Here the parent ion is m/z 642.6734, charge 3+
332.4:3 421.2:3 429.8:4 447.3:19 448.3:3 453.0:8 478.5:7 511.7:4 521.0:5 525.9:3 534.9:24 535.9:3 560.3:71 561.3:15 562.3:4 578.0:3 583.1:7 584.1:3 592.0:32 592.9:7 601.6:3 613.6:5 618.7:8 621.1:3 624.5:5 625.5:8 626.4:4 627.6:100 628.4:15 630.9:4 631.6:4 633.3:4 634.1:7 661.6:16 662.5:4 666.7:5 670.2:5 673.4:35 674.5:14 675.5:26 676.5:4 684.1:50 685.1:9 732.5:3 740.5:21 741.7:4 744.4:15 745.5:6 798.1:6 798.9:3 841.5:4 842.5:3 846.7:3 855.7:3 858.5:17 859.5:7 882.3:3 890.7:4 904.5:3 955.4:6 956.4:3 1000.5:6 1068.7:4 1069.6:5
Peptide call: RPVWSVDDLNAIIDNAK
Match confidence: 0.99
Modified residues: none | Molecular formula: C85H136N24O27 | Calculated mass: 1925.0007 Da | Precursor mass error: -1.2 ppm | Intensity explained: 64% | Bonds covered: 6 of 16 | Measured neutral mass: 1924.998 Da | Stretches of unproven order: R1-D8, D14-K17
Peak annotations:
y8++	429.8
y4	447.3
y4 13C	448.3
b9++ or y10-H2O++	534.9
y5	560.3
y5 13C	561.3
b10++	592.0
b11++	627.6
y6	673.4
y6 13C	674.5
b12++	684.1
b13++	740.5
y7	744.4
y7 13C	745.5
y8	858.5
y8 13C	859.5
b8	955.4
b8 13C	956.4

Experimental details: The study covers Bathymodiolus thermophilus and Bathymodiolus azoricus. Recorded for this sample: material: gill tissue. Protein cleavage by trypsin. The fragment scans are low resolution (about ±0.5 m/z).